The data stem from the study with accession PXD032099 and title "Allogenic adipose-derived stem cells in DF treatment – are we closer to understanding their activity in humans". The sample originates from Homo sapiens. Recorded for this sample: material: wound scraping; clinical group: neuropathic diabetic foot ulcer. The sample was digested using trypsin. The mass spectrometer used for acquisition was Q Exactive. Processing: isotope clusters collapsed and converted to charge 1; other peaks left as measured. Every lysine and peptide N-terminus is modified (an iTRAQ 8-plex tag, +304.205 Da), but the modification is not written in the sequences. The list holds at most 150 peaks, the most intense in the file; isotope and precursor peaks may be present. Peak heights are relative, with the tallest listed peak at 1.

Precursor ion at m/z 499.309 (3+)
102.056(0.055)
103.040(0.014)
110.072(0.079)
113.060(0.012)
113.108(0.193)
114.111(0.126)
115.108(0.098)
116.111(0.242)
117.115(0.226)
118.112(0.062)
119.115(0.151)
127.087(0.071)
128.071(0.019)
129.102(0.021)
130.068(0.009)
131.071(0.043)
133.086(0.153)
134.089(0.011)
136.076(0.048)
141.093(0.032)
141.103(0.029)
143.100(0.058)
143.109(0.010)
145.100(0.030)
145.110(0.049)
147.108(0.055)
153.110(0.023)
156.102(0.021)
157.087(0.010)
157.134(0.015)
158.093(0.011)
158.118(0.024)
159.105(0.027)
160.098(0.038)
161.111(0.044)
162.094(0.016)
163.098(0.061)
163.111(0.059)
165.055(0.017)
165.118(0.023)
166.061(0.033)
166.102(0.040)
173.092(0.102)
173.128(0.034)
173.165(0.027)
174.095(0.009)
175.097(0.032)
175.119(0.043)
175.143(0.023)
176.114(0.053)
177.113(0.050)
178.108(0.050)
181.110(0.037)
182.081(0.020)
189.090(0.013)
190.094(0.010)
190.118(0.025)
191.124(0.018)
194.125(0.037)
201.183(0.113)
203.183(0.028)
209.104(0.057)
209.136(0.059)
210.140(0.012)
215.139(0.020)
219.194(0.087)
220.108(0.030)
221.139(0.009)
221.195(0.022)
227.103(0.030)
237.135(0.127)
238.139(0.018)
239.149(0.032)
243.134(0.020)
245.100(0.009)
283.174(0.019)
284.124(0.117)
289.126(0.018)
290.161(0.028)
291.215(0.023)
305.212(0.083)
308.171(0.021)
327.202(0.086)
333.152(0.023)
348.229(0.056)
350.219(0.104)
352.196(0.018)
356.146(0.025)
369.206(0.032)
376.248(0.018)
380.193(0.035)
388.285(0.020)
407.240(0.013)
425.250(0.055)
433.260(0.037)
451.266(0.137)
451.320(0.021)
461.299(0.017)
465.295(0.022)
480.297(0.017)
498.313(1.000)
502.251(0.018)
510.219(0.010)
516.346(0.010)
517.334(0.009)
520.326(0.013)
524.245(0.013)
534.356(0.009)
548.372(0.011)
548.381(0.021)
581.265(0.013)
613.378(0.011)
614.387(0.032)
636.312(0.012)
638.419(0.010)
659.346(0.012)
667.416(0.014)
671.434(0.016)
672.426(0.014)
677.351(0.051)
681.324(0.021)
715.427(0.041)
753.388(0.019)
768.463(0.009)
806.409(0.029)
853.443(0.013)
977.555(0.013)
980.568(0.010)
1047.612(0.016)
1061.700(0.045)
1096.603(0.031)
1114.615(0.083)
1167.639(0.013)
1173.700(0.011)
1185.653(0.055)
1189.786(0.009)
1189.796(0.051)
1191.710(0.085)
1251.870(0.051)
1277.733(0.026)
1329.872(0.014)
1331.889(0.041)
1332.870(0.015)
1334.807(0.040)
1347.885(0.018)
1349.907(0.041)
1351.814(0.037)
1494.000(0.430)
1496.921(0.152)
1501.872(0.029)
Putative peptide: AVRPGYPK
Estimated confidence: 40%
Observed mass: 1494.905 Da
Annotated peaks: reporter ion at 113.11; reporter ion at 114.11; reporter ion at 115.11; reporter ion at 116.11; reporter ion at 117.12; reporter ion at 118.11; reporter ion at 119.12; imm Y at 136.08; tag ion at 305.21; b1 at 376.25; y5++ at 433.26; y1 at 451.32; y2 at 548.38; b3-NH3 at 614.39; y4 at 768.46